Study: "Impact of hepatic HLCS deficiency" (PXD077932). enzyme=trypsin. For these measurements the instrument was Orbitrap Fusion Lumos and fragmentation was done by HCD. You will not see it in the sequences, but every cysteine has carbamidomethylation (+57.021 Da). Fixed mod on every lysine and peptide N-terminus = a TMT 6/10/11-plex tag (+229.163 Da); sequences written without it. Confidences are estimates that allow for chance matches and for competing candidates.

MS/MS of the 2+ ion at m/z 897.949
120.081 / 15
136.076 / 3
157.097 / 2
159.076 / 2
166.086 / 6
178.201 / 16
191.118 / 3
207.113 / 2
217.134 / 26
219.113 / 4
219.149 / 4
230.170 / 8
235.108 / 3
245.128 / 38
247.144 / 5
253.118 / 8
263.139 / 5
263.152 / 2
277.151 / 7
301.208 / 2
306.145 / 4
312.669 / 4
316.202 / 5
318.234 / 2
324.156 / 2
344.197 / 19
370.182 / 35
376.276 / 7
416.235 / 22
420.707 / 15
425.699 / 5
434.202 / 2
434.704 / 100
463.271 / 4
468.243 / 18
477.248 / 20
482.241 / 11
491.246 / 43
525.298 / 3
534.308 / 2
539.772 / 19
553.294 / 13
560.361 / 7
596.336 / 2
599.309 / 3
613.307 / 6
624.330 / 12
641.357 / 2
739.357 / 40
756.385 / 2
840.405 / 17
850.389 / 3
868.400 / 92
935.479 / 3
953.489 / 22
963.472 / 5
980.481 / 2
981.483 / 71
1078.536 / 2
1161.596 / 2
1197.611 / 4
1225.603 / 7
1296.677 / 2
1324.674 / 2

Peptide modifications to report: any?
No reportable modification.

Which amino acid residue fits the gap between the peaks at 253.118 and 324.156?
The distance between the peaks is 71.038, which fits the residue mass of alanine (A), 71.037.

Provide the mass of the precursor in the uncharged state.
With 1.00728 as the proton mass, (m/z − 1.00728) × 2 = 1793.883 Da.

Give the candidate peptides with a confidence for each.
ADHADEIPFVFASF - 99%

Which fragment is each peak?
868.400 [b6]; 981.483 [b7]; 491.246 [b7²⁺]; 739.357 [b5]; 245.128 [internal PF]; 217.134 [internal PF-CO]; 953.489 [a7]; 416.235 [b2]; 539.772 [b8²⁺]; 344.197 [internal PFV]; 840.405 [a6]; 120.081 [immonium F]; 553.294 [b3]; 624.330 [b4]; 482.241 [b7-H2O²⁺]; 253.118 [y2]; 230.170 [tag ion]; 1225.603 [b9]; 613.307 [b9²⁺]; 166.086 [y1]; 963.472 [b7-H2O]; 247.144 [internal FV]; 219.149 [internal FV-CO]; 219.113 [internal FA]; 1197.611 [a9]; 306.145 [y3-H2O]; 525.298 [a3]; 850.389 [b6-H2O]; 191.118 [internal FA-CO]; 235.108 [y2-H2O]; 1324.674 [b10]; 159.076 [internal AS]; 596.336 [a4]; 1078.536 [b8]; 301.208 [b1]; 324.156 [y3]; 1296.677 [a10]

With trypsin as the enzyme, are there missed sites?
The peptide contains none.